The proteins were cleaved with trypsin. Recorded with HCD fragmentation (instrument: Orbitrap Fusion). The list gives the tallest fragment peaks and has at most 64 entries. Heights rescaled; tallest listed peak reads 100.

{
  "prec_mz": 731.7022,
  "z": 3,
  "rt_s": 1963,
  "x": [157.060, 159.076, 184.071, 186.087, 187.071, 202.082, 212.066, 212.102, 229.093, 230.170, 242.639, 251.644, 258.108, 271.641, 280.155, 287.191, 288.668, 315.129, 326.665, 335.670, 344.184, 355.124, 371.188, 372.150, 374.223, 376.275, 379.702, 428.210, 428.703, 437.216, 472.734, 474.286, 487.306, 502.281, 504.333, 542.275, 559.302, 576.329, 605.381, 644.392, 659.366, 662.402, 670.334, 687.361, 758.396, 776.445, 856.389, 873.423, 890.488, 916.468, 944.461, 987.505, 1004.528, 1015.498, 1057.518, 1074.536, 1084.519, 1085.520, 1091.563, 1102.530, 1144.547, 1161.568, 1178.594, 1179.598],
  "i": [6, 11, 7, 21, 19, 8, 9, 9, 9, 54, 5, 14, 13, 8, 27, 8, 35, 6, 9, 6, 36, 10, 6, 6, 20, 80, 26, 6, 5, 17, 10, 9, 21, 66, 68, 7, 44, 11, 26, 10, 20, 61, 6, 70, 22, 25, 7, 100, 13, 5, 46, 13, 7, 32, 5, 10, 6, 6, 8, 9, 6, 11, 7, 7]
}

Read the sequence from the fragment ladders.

With a charge of 3+, the precursor at m/z 731.7022 amounts to 2192.085 Da as a neutral molecule.

y ladder as read from the C-terminus, with water plus a proton (19.018) as the base:
y1 376.275: +357.257 = K(+229.16)
y2 504.333: +128.058 = Q
y3 605.381: +101.048 = T
y4 662.402: +57.021 = G
y5 776.445: +114.043 = N
y6 890.488: +114.043 = N
y7 1004.528: +114.040 = N
y8 1091.563: +87.035 = S
y9 1178.594: +87.031 = S
Step from the last y ion to MH+: 1014.50 = residues left unassigned

b-ion series, N-terminus onward, starting at 1.007 (a proton):
b1 287.191: +286.184 = G with the terminal +229.16
b2 374.223: +87.032 = S
b3 502.281: +128.058 = Q
b4 559.302: +57.021 = G
b5 687.361: +128.059 = Q
b6 758.396: +71.035 = A
b7 873.423: +115.027 = D
b8 944.461: +71.038 = A
b9 1015.498: +71.037 = A
b10 1102.530: +87.032 = S

The peptide that matches is [+229.1629]-GSQGQADAASSNNNGTQK[+229.1629], with a calculated mass of 2192.082 Da.

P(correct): 99%
Labelled peaks:
  376.275 y1
  504.333 y2
  605.381 y3
  662.402 y4
  776.445 y5
  890.488 y6
  1004.528 y7
  1091.563 y8
  1178.594 y9
  287.191 b1
  374.223 b2
  502.281 b3
  559.302 b4
  687.361 b5
  758.396 b6
  873.423 b7
  944.461 b8
  1015.498 b9
  1102.530 b10
  487.306 y2-NH3
  644.392 y4-H2O
  987.505 y7-NH3
  1074.536 y8-NH3
  1161.568 y9-NH3
  542.275 b4-NH3
  670.334 b5-NH3
  1084.519 b10-H2O
  474.286 a3
  659.366 a5
  916.468 a8
  159.076 internal AS
  184.071 internal SN-H2O
  186.087 internal QG
  187.071 internal AD
  202.082 internal SN
  229.093 internal NN
  258.108 internal ADA
  315.129 internal QAD
  372.150 internal GQAD
  230.170 cleaved tag
  1085.520 b10-H2O isotope
  1179.598 y9 isotope